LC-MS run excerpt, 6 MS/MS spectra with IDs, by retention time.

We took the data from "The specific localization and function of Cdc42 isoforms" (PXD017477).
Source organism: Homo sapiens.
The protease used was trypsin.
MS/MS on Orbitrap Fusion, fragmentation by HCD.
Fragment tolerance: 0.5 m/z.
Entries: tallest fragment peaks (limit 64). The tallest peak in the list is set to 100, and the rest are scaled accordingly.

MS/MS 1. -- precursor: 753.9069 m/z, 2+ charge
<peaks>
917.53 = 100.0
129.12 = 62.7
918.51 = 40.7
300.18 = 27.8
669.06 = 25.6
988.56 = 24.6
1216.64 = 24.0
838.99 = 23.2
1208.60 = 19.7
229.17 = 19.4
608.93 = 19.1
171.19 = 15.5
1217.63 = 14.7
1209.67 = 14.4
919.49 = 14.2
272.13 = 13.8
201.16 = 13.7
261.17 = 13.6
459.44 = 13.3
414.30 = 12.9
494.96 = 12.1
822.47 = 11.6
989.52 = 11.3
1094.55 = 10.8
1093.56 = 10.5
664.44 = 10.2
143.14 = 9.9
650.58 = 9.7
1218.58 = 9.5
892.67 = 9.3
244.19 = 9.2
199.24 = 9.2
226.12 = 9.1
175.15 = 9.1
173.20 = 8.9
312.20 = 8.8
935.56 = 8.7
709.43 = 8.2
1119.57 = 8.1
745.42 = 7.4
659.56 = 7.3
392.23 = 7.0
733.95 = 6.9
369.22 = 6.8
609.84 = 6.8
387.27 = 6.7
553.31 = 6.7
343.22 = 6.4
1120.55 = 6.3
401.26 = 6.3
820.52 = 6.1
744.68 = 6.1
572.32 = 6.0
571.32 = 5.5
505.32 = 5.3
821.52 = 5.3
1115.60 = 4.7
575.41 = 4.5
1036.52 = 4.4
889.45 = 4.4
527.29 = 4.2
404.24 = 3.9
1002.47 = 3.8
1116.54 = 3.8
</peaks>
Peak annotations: 261.17 is y2+; 392.23 is y3+; 505.32 is y4+; 709.43 is y6+; 822.47 is y7+; 935.56 is y8+; 1036.52 is y9+; 1093.56 is y10+; 1208.60 is y11+; 669.06 is y12++; 171.19 is b2+; 414.30 is b4+; 572.32 is b6+; 343.22 is b7++; 1002.47 is b10+; 1115.60 is b11+; 129.12 is y1-H2O+; 244.19 is y2-NH3+; 917.53 is y8-H2O+; 459.44 is y8-H2O++; 143.14 is a2+; 918.51 is y8-H2O+ M+1; 1116.54 is b11+ M+1; 1209.67 is y11+ M+1
What it could be:
  GLKDGTILCTLMNK (0.90)
Source protein: Calponin-2 (CNN2, Q99439) | Protein positions: 53-66 | Precursor neutral mass: 1505.799 Da

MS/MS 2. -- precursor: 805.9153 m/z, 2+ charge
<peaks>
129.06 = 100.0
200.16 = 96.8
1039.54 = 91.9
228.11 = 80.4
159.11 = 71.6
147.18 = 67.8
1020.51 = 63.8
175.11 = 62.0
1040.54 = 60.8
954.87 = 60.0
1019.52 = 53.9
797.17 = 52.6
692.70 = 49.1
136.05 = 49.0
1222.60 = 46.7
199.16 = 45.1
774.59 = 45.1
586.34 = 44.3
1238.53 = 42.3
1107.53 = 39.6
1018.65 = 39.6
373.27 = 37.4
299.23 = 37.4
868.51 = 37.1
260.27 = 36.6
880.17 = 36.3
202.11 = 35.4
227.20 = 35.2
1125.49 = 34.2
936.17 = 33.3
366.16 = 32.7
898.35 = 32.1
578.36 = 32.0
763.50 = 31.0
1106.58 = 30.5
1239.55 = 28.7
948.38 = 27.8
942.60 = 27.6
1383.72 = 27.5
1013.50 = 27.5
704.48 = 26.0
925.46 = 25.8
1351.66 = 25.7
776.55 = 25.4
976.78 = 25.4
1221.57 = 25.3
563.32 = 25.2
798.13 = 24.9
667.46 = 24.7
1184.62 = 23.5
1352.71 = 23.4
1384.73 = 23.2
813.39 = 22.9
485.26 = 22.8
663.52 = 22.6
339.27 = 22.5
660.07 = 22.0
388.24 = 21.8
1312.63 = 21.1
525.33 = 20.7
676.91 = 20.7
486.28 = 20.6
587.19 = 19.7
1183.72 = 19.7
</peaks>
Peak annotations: 147.18 is y1+; 260.27 is y2+; 373.27 is y3+; 366.16 is y7++; 868.51 is y8+; 1183.72 is y11+; 1312.63 is y12+; 1383.72 is y13+; 692.70 is y13++; 228.11 is b2+; 299.23 is b3+; 1125.49 is b11+; 563.32 is b11++; 1238.53 is b12+; 1351.66 is b13+; 129.06 is y1-H2O+; 525.33 is b5-H2O+; 1221.57 is b12-NH3+; 200.16 is a2+; 797.17 is p-H2O++; 1239.55 is b12+ M+1; 1352.71 is b13+ M+1; 1384.73 is y13+ M+1
What it could be:
  NLAEDEAHACAILIK (0.90)
Source protein: Lethal(2) giant larvae protein homolog 1 (LLGL1, Q15334) | Protein positions: 1050-1064 | Precursor neutral mass: 1609.816 Da

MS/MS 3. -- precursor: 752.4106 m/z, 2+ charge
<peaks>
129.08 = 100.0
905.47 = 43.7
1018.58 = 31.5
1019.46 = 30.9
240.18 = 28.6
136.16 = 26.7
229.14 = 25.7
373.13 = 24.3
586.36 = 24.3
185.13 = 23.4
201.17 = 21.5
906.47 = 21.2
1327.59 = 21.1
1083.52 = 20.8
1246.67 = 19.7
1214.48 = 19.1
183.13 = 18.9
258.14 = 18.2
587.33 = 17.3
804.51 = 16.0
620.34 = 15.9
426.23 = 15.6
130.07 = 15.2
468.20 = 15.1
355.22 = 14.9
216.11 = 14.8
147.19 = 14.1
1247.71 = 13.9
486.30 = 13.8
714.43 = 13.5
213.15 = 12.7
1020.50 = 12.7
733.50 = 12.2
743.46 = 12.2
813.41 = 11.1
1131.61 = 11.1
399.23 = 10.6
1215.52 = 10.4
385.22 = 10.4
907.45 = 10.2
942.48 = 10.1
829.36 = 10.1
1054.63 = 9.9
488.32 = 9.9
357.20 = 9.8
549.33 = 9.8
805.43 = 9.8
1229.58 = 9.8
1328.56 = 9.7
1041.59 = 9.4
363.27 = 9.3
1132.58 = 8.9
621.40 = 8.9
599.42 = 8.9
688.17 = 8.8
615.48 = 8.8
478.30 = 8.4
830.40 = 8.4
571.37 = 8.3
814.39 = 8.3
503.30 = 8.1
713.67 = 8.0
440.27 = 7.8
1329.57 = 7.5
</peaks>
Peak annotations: 147.19 is y1+; 363.27 is y3+; 478.30 is y4+; 549.33 is y5+; 620.34 is y6+; 733.50 is y7+; 804.51 is y8+; 905.47 is y9+; 1018.58 is y10+; 1131.61 is y11+; 1246.67 is y12+; 688.17 is y13++; 258.14 is b2+; 373.13 is b3+; 486.30 is b4+; 599.42 is b5+; 129.08 is y1-H2O+; 240.18 is b2-H2O+; 355.22 is b3-H2O+; 468.20 is b4-H2O+; 571.37 is a5+; 805.43 is y8+ M+1; 906.47 is y9+ M+1; 1132.58 is y11+ M+1; 1247.71 is y12+ M+1
What it could be:
  EKDILTAIAADLCK (0.90)
Source protein: Aldehyde dehydrogenase family 3 member A2 (ALDH3A2, P51648) | Protein positions: 38-51 | Precursor neutral mass: 1502.807 Da

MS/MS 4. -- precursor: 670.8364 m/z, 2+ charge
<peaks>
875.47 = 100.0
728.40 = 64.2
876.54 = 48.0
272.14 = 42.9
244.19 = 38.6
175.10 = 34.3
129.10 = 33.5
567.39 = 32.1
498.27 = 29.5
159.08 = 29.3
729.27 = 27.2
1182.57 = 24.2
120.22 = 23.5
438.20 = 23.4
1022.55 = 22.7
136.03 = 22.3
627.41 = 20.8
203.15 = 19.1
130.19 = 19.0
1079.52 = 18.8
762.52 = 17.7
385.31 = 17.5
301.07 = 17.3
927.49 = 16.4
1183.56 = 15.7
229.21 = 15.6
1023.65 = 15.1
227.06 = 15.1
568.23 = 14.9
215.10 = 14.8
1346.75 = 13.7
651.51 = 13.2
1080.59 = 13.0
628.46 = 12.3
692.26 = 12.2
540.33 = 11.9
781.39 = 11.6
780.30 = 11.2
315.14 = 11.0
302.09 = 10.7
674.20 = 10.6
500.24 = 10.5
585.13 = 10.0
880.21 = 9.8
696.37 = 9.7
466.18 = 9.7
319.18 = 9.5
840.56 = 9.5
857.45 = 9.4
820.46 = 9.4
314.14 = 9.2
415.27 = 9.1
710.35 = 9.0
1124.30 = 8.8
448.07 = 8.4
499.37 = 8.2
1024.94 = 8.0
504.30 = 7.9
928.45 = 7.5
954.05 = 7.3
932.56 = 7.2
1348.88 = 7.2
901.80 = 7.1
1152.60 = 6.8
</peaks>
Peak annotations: 175.10 is y1+; 272.14 is y2+; 385.31 is y3+; 498.27 is y4+; 627.41 is y5+; 728.40 is y6+; 875.47 is y7+; 1022.55 is y8+; 1079.52 is y9+; 540.33 is y9++; 1182.57 is y10+; 159.08 is b2+; 319.18 is b4+; 466.18 is b5+; 710.35 is y6-H2O+; 857.45 is y7-H2O+; 244.19 is b3-H2O+; 301.07 is b4-H2O+; 448.07 is b5-H2O+; 438.20 is a5+ or y7++; 499.37 is y4+ M+1; 729.27 is y6+ M+1; 876.54 is y7+ M+1; 1023.65 is y8+ M+1; 1080.59 is y9+ M+1; 1183.56 is y10+ M+1
What it could be:
  ASCGFFTELLPR (0.90)
Source protein: Importin-13 (IPO13, O94829) | Protein positions: 836-847 | Precursor neutral mass: 1339.658 Da

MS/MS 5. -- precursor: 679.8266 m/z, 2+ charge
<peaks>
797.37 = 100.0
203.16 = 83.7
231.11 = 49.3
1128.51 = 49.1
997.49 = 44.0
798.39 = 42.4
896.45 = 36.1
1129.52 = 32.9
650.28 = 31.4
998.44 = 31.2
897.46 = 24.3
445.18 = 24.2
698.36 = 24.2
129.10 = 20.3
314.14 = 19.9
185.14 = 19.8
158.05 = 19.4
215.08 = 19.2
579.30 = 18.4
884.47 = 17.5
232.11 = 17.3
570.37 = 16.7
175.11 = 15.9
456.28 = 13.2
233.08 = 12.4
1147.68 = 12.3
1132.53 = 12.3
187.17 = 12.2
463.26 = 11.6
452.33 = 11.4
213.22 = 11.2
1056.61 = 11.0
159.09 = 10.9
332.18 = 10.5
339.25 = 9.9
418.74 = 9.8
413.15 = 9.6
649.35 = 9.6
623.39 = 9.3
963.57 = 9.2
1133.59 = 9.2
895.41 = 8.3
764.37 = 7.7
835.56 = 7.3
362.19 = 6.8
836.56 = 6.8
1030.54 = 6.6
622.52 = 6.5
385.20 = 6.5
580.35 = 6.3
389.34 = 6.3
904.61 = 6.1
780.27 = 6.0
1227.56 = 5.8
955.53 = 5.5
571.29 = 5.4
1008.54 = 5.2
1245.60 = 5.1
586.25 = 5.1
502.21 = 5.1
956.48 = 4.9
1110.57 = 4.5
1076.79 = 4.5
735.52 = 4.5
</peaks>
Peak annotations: 175.11 is y1+; 232.11 is y2+; 579.30 is y5+; 650.28 is y6+; 797.37 is y7+; 896.45 is y8+; 997.49 is y9+; 1128.51 is y10+; 1227.56 is y11+; 231.11 is b2+; 362.19 is b3+; 463.26 is b4+; 158.05 is y1-NH3+; 215.08 is y2-NH3+; 213.22 is b2-H2O+; 445.18 is b4-H2O+; 203.16 is a2+; 580.35 is y5+ M+1; 798.39 is y7+ M+1; 897.46 is y8+ M+1; 998.44 is y9+ M+1; 1129.52 is y10+ M+1
What it could be:
  MVMTVFACLMGR (0.90)
Source protein: Plastin-3 (PLS3, P13797) | Protein positions: 614-625 | Precursor neutral mass: 1357.639 Da

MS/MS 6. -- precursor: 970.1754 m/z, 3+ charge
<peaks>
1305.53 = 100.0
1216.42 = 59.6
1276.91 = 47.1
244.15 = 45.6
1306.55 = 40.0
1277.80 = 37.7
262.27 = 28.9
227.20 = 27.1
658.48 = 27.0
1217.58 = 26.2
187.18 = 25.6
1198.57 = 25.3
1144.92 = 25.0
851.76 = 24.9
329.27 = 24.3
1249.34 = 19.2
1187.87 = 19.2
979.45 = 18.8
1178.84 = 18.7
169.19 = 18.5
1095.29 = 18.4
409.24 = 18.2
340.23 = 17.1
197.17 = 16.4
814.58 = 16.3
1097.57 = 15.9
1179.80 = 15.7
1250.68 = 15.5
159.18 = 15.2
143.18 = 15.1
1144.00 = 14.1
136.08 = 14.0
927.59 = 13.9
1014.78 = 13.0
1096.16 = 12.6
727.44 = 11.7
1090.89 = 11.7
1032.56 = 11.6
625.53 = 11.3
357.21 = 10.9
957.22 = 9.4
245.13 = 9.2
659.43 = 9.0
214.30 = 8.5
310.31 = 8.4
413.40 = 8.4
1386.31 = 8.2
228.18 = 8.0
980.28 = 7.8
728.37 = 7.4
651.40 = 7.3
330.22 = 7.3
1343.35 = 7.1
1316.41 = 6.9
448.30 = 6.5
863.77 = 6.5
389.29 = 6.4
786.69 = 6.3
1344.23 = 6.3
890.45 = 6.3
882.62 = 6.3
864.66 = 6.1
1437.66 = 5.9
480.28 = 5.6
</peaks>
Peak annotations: 448.30 is y4+; 658.48 is y6+; 979.45 is y9+; 1250.68 is y12+; 863.77 is y16++; 957.22 is y18++; 1178.84 is y22++; 1276.91 is y24++; 851.76 is y24+++; 187.18 is b2+; 244.15 is b3+; 357.21 is b4+; 882.62 is b9+; 169.19 is b2-H2O+; 159.18 is a2+; 329.27 is a4+; 659.43 is y6+ M+1; 980.28 is y9+ M+1
What it could be:
  SVGIPVLCLNSVDDVFSPSHAIPIETAK (0.90)
Source protein: Phospholipase ABHD3 (ABHD3, Q8WU67) | Protein positions: 333-360 | Precursor neutral mass: 2907.504 Da